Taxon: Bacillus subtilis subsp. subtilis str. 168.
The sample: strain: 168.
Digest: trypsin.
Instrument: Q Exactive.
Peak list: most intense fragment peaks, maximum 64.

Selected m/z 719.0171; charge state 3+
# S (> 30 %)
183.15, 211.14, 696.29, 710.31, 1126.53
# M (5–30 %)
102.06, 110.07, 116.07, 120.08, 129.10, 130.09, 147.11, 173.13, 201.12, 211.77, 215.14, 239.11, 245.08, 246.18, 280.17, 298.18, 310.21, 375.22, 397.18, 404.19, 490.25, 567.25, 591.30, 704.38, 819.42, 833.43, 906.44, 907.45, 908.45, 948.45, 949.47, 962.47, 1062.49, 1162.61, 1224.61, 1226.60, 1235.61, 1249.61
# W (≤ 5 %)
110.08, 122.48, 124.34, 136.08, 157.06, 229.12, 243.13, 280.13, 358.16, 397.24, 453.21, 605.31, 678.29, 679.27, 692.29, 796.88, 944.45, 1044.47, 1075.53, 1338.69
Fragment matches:
696.29  b(6)
962.47  y(8)
567.25  b(5)
819.42  y(7)
147.11  y(1)
110.07  imm. H
280.17  internal PLS-H2O
130.09  y(1)-NH3
397.18  b(7)++
239.11  b(2)
591.30  y(5)
246.18  y(2)
102.06  imm. E
1062.49  b(10)-H2O
490.25  y(4)
704.38  y(6)
1249.61  y(11)
129.10  y(1)-H2O
375.22  y(3)
298.18  internal PLS
906.44  b(8)
453.21  b(4)
678.29  b(6)-H2O
944.45  y(8)-H2O
679.27  b(6)-NH3
Peptide: HTVDNEPLSSLE[Methyl]DLTDEVK (0.45); HTVDNEPLSSLED[Methyl]LTDEVK (0.40)
These differ only in where the modification sits.
Protein: Iron-sulfur cluster assembly protein SufD (sufD, O32165) | Species: Bacillus subtilis | Observed mass: 2154.029 Da